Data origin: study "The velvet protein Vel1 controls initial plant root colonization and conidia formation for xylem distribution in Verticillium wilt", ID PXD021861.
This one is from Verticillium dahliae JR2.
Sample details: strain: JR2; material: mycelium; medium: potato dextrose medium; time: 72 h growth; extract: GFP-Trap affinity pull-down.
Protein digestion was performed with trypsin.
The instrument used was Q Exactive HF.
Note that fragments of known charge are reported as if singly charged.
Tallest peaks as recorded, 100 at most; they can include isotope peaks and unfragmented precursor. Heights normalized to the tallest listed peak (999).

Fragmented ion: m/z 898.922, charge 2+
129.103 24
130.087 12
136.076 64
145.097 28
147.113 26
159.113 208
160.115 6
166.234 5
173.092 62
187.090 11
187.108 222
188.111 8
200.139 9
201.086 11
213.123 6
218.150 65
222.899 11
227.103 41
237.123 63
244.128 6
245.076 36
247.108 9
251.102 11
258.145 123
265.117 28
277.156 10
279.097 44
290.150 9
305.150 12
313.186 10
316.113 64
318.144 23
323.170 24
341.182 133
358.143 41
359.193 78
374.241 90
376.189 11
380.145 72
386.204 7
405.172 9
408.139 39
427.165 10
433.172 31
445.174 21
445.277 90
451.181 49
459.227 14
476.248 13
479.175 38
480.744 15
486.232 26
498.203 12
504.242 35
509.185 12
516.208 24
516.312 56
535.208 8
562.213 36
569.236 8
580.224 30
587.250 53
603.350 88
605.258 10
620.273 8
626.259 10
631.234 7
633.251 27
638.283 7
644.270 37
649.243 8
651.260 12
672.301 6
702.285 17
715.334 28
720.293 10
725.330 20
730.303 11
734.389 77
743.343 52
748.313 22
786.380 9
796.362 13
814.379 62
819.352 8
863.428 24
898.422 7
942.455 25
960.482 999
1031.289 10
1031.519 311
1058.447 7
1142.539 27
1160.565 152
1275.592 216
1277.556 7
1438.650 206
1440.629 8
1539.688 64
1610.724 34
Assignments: {"147.113": "y_1 +K", "218.150": "y_2 +A", "374.241": "y_4 +GV", "445.277": "y_5 +A", "516.312": "y_6 +A", "603.350": "y_7 +S", "734.389": "y_8 +M", "863.428": "y_9 +E", "960.482": "y_10 +P", "480.744": "y_10 2+", "1031.519": "y_11 +A", "1160.565": "y_12 +E", "1275.592": "y_13 +D", "1438.650": "y_14 +Y", "1539.688": "y_15 +T", "1610.724": "y_16 +A", "187.108": "b_2 +SV", "258.145": "b_3 +A", "359.193": "b_4 +T", "129.103": "y_1-H2O", "130.087": "y_1-NH3", "200.139": "y_2-H2O", "341.182": "b_4-H2O", "504.242": "b_5-H2O", "748.313": "b_7-H2O", "819.352": "b_8-H2O", "159.113": "a_2", "145.097": "internal-AT-CO", "173.092": "internal-AT", "201.086": "internal-EA", "227.103": "internal-PE", "237.123": "internal-TY-CO", "245.076": "internal-DE", "247.108": "internal-TY-H2O", "251.102": "internal-YD-CO", "265.117": "internal-TY", "279.097": "internal-YD", "316.113": "internal-DEA", "358.143": "internal-PEM", "380.145": "internal-TYD", "408.139": "internal-YDE", "445.174": "internal-PEMS", "451.181": "internal-ATYD", "479.175": "internal-YDEA", "509.185": "internal-TYDE", "516.208": "internal-PEMSA", "587.250": "internal-PEMSAA", "136.076": "immonium Y", "160.115": "a_2 13C", "188.111": "b_2 13C"}
Hits: {"SVATYDEAPEMSAAGVAK": 0.99}
Modified residues: none | Elemental formula: C76H121N19O29S | Backbone bonds with an ion: 15 of 17 | Organism: Verticillium dahliae